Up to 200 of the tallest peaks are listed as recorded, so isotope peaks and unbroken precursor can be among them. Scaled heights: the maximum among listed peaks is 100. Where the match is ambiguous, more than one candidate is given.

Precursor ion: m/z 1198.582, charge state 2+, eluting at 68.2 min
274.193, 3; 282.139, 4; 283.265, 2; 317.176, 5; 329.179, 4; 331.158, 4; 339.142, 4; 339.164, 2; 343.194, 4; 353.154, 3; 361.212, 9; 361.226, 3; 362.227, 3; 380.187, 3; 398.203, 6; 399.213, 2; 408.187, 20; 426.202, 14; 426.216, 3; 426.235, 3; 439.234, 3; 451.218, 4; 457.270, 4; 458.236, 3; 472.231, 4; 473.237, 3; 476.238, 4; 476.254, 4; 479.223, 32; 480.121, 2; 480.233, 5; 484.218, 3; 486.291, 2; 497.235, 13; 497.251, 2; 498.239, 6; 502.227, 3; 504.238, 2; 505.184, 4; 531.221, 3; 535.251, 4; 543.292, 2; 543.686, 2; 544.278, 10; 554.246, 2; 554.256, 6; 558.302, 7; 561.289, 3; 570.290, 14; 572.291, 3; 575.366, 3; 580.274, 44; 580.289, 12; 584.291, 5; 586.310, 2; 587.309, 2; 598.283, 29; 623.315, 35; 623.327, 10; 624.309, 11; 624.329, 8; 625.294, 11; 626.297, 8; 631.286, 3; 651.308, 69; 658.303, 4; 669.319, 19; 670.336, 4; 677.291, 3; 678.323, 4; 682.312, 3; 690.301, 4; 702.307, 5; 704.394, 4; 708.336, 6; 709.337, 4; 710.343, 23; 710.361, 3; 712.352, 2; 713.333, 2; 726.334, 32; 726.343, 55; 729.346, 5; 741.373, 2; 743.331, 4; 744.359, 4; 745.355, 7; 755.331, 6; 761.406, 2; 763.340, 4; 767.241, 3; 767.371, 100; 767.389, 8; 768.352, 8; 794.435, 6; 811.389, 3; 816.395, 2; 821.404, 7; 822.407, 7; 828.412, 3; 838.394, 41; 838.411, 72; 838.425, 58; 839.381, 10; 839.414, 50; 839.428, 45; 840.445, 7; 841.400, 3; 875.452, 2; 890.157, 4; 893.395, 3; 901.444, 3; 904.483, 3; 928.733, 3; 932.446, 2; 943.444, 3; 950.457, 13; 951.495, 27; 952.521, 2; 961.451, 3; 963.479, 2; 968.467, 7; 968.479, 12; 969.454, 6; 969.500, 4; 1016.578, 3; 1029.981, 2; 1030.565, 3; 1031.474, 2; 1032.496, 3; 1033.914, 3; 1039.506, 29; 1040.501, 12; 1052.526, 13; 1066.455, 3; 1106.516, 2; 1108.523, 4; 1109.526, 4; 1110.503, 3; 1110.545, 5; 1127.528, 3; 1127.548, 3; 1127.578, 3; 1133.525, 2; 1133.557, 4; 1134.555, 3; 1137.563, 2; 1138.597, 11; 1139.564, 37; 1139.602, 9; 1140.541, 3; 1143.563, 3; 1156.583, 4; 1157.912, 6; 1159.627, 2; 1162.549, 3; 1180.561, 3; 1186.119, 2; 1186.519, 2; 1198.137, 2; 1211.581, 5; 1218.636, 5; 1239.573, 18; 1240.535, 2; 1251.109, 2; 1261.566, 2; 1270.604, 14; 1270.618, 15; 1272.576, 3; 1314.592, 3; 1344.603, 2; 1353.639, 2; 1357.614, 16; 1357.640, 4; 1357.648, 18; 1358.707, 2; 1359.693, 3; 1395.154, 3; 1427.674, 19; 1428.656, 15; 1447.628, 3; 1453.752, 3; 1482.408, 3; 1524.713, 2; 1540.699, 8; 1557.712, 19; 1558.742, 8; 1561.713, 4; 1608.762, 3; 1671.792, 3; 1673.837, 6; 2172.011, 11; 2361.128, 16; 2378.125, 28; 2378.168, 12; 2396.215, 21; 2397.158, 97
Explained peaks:
361.23 y3 +SVR
476.25 y4 +D
623.32 y5 +F
710.34 y6 +S
767.37 y7 +G
838.41 y8 +A
951.50 y9 +L
1052.53 y10 +T
1139.56 y11 +S
1270.60 y12 +M
1357.64 y13 +S
1428.66 y14 +A
1557.71 y15 +E
950.46 y19++
2172.01 y23
282.14 b3 +[Gln->pyro-Glu]-QLG
339.16 b4 +G
426.20 b5 +S
497.24 b6 +A
598.28 b7 +T
669.32 b8 +A
726.34 b9 +G
968.47 b11 +LE
1039.51 b12 +A
1344.60 b15 +SMS
1558.74 b17 +TL
458.24 y4-H2O
1540.70 y15-NH3
408.19 b5-H2O
479.22 b6-H2O
580.27 b7-H2O
651.31 b8-H2O
708.34 b9-H2O
821.40 b10-H2O
822.41 b10-NH3
1108.52 b13-H2O
1109.53 b13-NH3
1239.57 b14-H2O
1240.54 b14-NH3
1427.67 b16-H2O
398.20 a5
570.29 a7
329.18 int(LAGS)
331.16 int(SATA)
343.19 int(TAGL)
498.24 b6 M+1
709.34 b9-H2O M+1
839.41 y8 M+1
1040.50 b12 M+1
Peptide: [Gln->pyro-Glu]-QLGGSATAGLEASMSTLAGSFDSVR
ID confidence: firm, 99%
Matched intensity: 49%
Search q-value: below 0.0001
Neutral mass: 2395.149 Da
Stretches of unproven order: Q1-L2, S23-R25

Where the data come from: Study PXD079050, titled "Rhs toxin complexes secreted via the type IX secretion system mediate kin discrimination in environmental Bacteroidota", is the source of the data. In terms of species, the sample is from Chryseobacterium nematophagum. Sample conditions: material: culture supernatant (secreted proteins); genotype: wild type; time: overnight culture; extract: TCA precipitation. Digestion of the proteins employed trypsin. Instrument used: timsTOF HT.